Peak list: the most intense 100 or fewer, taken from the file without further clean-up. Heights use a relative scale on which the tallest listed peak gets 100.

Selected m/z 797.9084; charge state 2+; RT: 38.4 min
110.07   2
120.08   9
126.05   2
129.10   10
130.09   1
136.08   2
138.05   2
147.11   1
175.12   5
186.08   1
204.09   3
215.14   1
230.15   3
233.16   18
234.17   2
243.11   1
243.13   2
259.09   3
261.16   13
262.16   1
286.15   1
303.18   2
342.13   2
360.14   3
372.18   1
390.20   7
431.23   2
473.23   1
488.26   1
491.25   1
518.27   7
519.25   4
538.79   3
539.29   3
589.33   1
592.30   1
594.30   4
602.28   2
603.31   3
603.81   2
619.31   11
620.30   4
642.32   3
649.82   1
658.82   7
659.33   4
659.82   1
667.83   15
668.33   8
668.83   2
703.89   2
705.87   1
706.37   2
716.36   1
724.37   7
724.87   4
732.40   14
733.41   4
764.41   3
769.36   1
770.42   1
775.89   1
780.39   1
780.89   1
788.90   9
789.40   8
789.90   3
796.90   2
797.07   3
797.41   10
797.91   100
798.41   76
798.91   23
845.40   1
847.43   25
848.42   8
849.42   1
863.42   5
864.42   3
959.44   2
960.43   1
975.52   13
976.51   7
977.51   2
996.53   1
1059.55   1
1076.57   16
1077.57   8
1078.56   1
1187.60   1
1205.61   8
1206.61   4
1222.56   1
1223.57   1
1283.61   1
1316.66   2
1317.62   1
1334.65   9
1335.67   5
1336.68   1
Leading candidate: FLEETKDLTSQQR
ID confidence: 99%
Mods: none; Chemical formula: C68H111N19O25; Calculated mass: 1593.7999 Da; Intensity explained: 85%; Backbone bonds with an ion: 12 of 12; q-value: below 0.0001; From protein: Ubiquitin carboxyl-terminal hydrolase (100118820, A0A7M7TE66); Stretches of unproven order: none
Marked peaks: 120.08 F immonium; 175.12 y1; 215.14 internal-LT; 230.15 internal-TK; 233.16 a2; 234.17 a2 13C; 243.13 internal-LE; 259.09 internal-EE; 261.16 b2; 262.16 b2 13C; 286.15 y2-NH3; 303.18 y2; 342.13 internal-EET-H2O; 360.14 internal-EET; 390.20 b3; 431.23 y3; 488.26 y8^2+; 491.25 a4; 518.27 y4; 519.25 b4; 538.79 y9^2+; 539.29 y9^2+ 13C; 594.30 y10-H2O^2+; 602.28 b5-H2O; 603.31 y10^2+; 603.81 y10^2+ 13C; 619.31 y5; 658.82 y11-H2O^2+; 659.33 y11-H2O^2+ 13C; 667.83 y11^2+; 668.33 y11^2+ 13C; 668.83 y11^2+ 13C2; 724.37 y12^2+; 724.87 y12^2+ 13C; 732.40 y6; 733.41 y6 13C; 788.90 p-H2O^2+; 789.40 p-H2O^2+ 13C; 789.90 p-H2O^2+ 13C2; 797.91 p^2+; 798.41 p^2+ 13C; 798.91 p^2+ 13C2; 845.40 b7-H2O; 847.43 y7; 848.42 y7 13C; 849.42 y7 13C2; 863.42 b7; 864.42 b7 13C; 975.52 y8; 1076.57 y9; 1077.57 y9 13C; 1078.56 y9 13C2; 1187.60 y10-H2O; 1205.61 y10; 1206.61 y10 13C; 1316.66 y11-H2O; 1317.62 y11-NH3; 1334.65 y11

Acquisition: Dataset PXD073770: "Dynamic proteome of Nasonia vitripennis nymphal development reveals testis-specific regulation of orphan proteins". The biological material was derived from Nasonia vitripennis. Proteolysis: trypsin. Note that the instrument was Q Exactive HF.